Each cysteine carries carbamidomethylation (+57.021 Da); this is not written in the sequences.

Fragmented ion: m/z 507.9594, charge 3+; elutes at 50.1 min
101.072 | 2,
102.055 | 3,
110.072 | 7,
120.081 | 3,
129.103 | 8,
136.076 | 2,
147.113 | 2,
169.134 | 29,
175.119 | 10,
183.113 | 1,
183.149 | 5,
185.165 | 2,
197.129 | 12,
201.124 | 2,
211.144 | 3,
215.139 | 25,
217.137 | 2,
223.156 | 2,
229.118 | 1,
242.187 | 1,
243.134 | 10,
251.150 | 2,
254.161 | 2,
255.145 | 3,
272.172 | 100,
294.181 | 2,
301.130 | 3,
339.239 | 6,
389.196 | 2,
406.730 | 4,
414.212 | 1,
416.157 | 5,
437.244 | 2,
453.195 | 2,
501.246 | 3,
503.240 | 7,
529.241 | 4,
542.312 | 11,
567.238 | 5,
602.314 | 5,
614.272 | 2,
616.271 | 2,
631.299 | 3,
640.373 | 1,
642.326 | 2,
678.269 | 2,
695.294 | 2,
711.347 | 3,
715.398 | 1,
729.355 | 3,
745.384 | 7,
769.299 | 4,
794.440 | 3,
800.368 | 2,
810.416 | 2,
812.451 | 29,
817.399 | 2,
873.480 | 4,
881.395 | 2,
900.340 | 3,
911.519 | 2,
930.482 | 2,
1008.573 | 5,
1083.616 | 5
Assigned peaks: 175.119 is y1; 272.172 is y2; 745.384 is y7; 873.480 is y8; 437.244 is y8++; 1083.616 is y10; 542.312 is y10++; 640.373 is y12++; 243.134 is b2; 254.161 is y2-H2O; 255.145 is y2-NH3; 215.139 is a2; 169.134 is PV-CO internal; 183.113 is SL-H2O internal; 183.149 is PL-CO internal; 197.129 is PV internal; 201.124 is SL internal; 211.144 is PL internal; 229.118 is LD internal; 242.187 is LK internal; 294.181 is PVP internal; 339.239 is PLK internal; 102.055 is imm(E)
Top candidate: LEPVPLKGTSLDPR (0.90)
Precursor mass error: +0.1 ppm | Explained intensity: 63% | Bond coverage: 6 of 13 | Protein: Protein flightless-1 homolog (FLII, Q13045) | Residues: 632-645 | Species: Homo sapiens | Measured neutral mass: 1520.856 Da | Order not fixed by the main ion series: L1-E2, P3-V4, P5-L6, G8-D12

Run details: Source organism: Homo sapiens. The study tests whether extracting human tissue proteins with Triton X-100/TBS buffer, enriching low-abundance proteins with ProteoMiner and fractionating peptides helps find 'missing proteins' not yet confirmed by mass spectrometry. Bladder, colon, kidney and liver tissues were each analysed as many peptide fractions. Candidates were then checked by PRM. Conditions of this sample: material: bladder tissue; method: LC-MS/MS, Q Exactive HF. Digestion protease: trypsin. Fragmentation was carried out by HCD.